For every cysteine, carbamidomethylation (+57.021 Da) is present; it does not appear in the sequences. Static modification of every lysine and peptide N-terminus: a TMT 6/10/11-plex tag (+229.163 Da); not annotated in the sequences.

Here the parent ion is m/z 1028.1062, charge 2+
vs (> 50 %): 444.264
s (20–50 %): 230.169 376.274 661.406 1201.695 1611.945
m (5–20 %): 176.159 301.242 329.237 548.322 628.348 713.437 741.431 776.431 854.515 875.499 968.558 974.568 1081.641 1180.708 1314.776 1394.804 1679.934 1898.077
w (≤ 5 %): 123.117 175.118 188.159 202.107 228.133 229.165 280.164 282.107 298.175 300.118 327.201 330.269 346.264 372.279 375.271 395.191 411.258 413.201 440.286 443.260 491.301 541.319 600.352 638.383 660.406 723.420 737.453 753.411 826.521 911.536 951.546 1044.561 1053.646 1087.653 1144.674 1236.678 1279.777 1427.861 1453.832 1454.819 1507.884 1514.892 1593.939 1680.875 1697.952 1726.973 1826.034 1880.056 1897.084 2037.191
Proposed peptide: VDPSLIGGLVVDLGDK
Reliability: almost certain
Mods: only the fixed ones | Precursor error: -2.5 ppm | Intensity explained: 88% | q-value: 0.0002 | From protein: Oligomycin sensitivity conferral protein (NEMVEDRAFT_v1g94346, A7RV43) | Position in protein: 177-192 | Organism: Nematostella vectensis
Fragment ions:
- 376.27: y1+
- 491.30: y2+
- 548.32: y3+
- 661.41: y4+
- 776.43: y5+
- 875.50: y6+
- 974.57: y7+
- 1087.65: y8+
- 1144.67: y9+
- 1201.70: y10+
- 1314.78: y11+
- 1427.86: y12+
- 1514.89: y13+
- 1611.95: y14+
- 1726.97: y15+
- 329.24: b1+
- 444.26: b2+
- 541.32: b3+
- 628.35: b4+
- 741.43: b5+
- 854.52: b6+
- 911.54: b7+
- 968.56: b8+
- 1081.64: b9+
- 1180.71: b10+
- 1279.78: b11+
- 1394.80: b12+
- 1507.88: b13+
- 1679.93: b15+
- 1593.94: y14-H2O+
- 723.42: b5-H2O+
- 301.24: a1+
- 600.35: a4+
- 713.44: a5+
- 826.52: a6+
- 1053.65: a9+
- 228.13: int(IGG)
- 280.16: int(PSL-H2O)
- 282.11: int(DPS-H2O)
- 298.18: int(PSL)
- 300.12: int(DPS)
- 327.20: int(GGLV)
- 411.26: int(PSLI)
- 413.20: int(DPSL)
- 230.17: tag ion

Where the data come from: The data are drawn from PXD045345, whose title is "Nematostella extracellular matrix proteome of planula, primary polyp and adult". Source species: Nematostella vectensis. Conditions of this sample: material: decellularized mesoglea (extracellular matrix). Digested with trypsin. Instrument | Q Exactive.